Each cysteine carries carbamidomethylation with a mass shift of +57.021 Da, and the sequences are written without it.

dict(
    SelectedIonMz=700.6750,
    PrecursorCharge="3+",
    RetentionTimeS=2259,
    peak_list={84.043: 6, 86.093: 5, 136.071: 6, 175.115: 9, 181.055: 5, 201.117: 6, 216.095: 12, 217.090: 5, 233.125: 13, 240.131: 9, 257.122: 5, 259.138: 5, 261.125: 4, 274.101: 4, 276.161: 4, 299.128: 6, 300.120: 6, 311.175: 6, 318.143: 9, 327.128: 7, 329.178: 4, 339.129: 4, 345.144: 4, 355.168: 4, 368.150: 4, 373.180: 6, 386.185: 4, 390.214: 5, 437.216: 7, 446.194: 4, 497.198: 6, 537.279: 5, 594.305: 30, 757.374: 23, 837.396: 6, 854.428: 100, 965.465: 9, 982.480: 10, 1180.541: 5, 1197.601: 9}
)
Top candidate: GTVSTESGALSQQPYGFNTR
Probability correct: 90%
Competing matches: none
Modifications: none
Chemical formula: C89H138N26O33
Calculated mass: 2098.9920 Da
Bond coverage: 9 of 19
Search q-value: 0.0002
Precursor neutral mass: 2099.003 Da
Order not shown by the fragments: G1-L10, S11-Q12
Peak assignments: 84.043 [Imm-E-H2O], 86.093 [Imm-L/I], 175.115 [y1], 240.131 [b3-H2O], 257.122 [internal QQ], 259.138 [y2-NH3], 261.125 [internal PY], 274.101 [internal ESG], 276.161 [y2], 318.143 [internal PYG], 345.144 [internal ESGA], 373.180 [y3-NH3], 390.214 [y3], 537.279 [y4], 594.305 [y5], 757.374 [y6], 837.396 [y7-NH3], 854.428 [y7], 965.465 [y8-NH3], 982.480 [y8], 1180.541 [y10-NH3], 1197.601 [y10]

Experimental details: Proteins were digested with trypsin.